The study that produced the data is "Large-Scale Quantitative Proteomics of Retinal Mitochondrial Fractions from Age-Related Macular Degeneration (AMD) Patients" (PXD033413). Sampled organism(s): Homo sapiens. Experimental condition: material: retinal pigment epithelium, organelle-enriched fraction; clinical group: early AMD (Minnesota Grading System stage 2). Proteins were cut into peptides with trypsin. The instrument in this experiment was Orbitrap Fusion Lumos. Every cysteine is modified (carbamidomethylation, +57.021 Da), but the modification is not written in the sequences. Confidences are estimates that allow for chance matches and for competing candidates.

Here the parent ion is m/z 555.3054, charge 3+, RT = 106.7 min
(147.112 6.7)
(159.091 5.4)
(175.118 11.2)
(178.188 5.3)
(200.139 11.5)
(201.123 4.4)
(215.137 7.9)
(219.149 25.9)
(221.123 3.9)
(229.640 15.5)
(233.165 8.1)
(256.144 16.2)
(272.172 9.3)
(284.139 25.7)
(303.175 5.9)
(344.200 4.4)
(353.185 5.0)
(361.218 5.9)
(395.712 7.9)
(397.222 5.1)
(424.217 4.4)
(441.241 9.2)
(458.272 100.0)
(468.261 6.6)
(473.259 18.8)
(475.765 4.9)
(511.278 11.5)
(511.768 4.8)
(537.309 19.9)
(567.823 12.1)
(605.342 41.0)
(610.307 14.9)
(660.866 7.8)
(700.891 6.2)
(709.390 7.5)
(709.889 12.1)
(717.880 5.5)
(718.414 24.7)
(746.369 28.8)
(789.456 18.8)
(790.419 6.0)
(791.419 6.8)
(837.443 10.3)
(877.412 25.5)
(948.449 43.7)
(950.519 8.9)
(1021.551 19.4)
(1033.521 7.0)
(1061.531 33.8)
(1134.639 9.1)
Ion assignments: {"immonium W": 159.09, "y1": 175.12, "a2": 219.15, "y2": 272.17, "b3": 344.20, "internal PWI": 397.22, "internal PWIA": 468.26, "y12^3+": 473.26, "y8^2+": 475.77, "y9^2+": 511.28, "y10^2+": 567.82, "y5": 610.31, "y11^2+": 660.87, "y12^2+": 709.39, "y12^2+ iso1": 709.89, "y7": 837.44, "y8": 950.52, "y9": 1021.55, "y10": 1134.64}
Likeliest peptide: FVPWIALNLSHNPR, high, 99%
PTMs: none
Monoisotopic mass: 1662.8994 Da
Precursor mass error: -3.0 ppm
Matched intensity: 28%
Cleavages seen: 9 of 13
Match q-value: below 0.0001
From protein: SET domain-containing protein 9 (SETD9, Q8NE22)
Residues: 20-33
Protein's organism: Homo sapiens
Observed mass: 1662.894 Da
Probably mixed in: KPLEDYMALFPSVR, 3+, precursor 555.96. Ions: y3 361.22, y4 458.27, y5 605.34, b6 746.37, b7 877.41, b8 948.45, b9 1061.53